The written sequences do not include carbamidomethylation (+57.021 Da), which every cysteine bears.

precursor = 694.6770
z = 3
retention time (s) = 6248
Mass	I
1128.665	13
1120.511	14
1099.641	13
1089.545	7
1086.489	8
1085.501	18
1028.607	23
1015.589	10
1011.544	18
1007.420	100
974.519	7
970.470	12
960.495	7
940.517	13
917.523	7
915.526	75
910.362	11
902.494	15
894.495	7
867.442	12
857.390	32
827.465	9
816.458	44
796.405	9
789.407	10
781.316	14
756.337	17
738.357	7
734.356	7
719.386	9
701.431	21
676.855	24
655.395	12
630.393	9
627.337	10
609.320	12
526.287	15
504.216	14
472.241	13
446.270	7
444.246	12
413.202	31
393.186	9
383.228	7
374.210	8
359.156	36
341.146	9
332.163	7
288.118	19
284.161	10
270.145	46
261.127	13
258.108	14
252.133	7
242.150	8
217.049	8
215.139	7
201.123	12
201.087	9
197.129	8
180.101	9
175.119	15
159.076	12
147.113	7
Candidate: [Acetyl]-IQEITEQLDITTSEYEK, probability 85%
Molecular formula: C90H144N20O36 | Precursor error: +1.9 ppm | Matched intensity: 17% | Bond coverage: 9 of 16 | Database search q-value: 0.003 | From protein: 60 kDa heat shock protein, mitochondrial (Hspd1, P63038) | Residues: 371-387 | Species: Mus musculus | Measured neutral mass: 2081.009 Da
Interpreted peaks:
  857.390 y7
  413.202 b3
  1085.501 y9
  756.337 y6
  526.287 b4
  970.470 y8
  609.320 b5-H2O
  284.161 b2
  627.337 b5
  147.113 y1
  738.357 b6-H2O

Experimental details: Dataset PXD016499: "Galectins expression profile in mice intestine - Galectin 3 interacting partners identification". In terms of species, the sample is from Mus musculus. Sample conditions: strain: C57BL/6; material: jejunum enterocytes. The proteins had been digested by trypsin. Fragmented using HCD.